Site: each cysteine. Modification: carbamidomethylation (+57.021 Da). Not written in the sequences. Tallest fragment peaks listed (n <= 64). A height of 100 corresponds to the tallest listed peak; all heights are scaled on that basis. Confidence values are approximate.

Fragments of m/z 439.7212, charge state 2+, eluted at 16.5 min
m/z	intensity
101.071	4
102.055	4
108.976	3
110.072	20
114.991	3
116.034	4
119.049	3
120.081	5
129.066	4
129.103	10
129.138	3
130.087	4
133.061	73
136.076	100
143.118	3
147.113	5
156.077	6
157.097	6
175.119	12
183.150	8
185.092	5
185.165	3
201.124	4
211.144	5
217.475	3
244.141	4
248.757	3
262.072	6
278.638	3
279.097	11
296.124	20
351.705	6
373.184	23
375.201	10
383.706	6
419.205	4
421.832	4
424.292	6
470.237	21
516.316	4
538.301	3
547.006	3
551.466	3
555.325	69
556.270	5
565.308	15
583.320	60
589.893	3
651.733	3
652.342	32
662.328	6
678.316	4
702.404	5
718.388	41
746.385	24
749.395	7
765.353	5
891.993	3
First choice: RSEPIYN
Probability correct: 95%
Not ruled out: none in contention
Modified residues: none
Formula: C38H59N11O13
Calculated mass: 877.4294 Da
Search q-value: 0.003
Source protein: Keratinocyte proline-rich protein (KPRP, Q5T749)
Organism: Homo sapiens
Observed mass: 877.428 Da
Specificity: one end was not made by the enzyme
Assignments: imm E (102.055), y1-NH3+ (116.034), y1+ (133.061), imm Y (136.076), internal PI-CO (183.150), internal PI (211.144), b2+ (244.141), y2-NH3+ (279.097), y2+ (296.124), b3+ (373.184), b4+ (470.237), a5+ (555.325), b5-H2O+ (565.308), b5+ (583.320), a6+ (718.388), b6+ (746.385)

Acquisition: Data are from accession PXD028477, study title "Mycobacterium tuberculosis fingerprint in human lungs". Organisms in this study: Homo sapiens and Mycobacterium tuberculosis H37Rv. Recorded for this sample: material: exhaled breath condensate; extract: total protein, trypsin digest. Proteins were subjected to digestion with trypsin. Run on Q Exactive HF-X.